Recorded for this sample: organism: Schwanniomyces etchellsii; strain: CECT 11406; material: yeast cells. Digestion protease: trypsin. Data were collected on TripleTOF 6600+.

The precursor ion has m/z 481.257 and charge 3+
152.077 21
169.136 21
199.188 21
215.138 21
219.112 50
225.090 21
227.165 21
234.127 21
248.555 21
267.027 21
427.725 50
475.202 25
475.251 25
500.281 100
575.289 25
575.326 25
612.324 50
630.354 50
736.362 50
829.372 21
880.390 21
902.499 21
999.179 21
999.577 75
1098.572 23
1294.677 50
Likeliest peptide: FASHPTLEQQKR [highly likely, 90%]
Modified residues: none
Molecular formula: C63H100N20O19
Calculated monoisotopic mass: 1440.7474 Da
Explained intensity: 36%
Backbone bonds with an ion: 4 of 11
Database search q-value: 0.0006
Stretches of unproven order: S3-H4, T6-R12
What each peak is: 215.138 -> internal TL, 219.112 -> b2, 475.251 -> prec-H2O+++, 500.281 -> y8++, 612.324 -> y10++, 902.499 -> y7, 1294.677 -> y11